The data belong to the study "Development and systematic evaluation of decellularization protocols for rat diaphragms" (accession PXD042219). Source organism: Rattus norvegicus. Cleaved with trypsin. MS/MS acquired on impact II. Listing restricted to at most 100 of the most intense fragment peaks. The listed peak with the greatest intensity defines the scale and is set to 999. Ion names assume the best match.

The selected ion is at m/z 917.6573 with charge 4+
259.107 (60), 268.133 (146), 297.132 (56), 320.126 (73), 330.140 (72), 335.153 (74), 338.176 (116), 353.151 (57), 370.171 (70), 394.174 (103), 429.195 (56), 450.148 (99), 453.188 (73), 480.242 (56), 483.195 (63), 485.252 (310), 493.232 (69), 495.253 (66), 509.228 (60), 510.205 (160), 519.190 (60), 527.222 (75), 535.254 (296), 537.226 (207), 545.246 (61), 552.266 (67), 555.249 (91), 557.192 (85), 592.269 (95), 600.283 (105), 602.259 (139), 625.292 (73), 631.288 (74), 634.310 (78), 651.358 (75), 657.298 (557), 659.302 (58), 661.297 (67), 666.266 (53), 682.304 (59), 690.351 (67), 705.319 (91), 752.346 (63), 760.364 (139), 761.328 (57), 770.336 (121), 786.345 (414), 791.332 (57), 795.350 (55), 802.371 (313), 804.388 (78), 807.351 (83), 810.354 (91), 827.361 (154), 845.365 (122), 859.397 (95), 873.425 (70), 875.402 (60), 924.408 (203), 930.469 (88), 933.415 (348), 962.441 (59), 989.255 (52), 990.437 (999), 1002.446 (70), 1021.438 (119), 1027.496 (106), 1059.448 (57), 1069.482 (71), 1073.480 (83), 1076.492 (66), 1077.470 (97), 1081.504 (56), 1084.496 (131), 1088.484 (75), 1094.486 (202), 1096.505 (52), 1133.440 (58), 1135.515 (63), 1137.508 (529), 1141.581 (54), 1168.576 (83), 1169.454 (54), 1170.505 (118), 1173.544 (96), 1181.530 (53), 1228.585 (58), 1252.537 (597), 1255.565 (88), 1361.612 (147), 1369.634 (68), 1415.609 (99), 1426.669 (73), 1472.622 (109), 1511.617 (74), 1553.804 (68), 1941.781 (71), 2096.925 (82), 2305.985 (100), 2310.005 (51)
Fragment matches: y(8) 990.437 | y(10) 1252.537 | y(5) 657.298 | y(9) 1137.508 | y(6) 786.345 | y(7) 933.415 | y(3) 485.252 | PP(+15.99)GPP(+15.99)G internal 535.254 | b(11) 924.408 | b(13) 1094.486 | b(10) 827.361 | b(16) 1361.612 | b(7) 602.259 | b(9) 770.336 | y(2) 338.176 | y(12) 1472.622 | y(4) 600.283 | y(11) 1415.609 | b(13)-17 1077.470 | b(14)-18 1173.544 | y(20) 2096.925 | b(6)-18 527.222 | y(13)-18 1511.617 | DFG internal 320.126 | b(4) 330.140 | SQGP internal 370.171 | b(13)-18 1076.492 | b(9)-18 752.346 | SGGG internal 259.107
Possible sequences:
#1 GSQGSQGPAGPP(+15.99)GPP(+15.99)GPP(+15.99)GPP(+15.99)GVSGGGYDFGFEGDFYR	tentative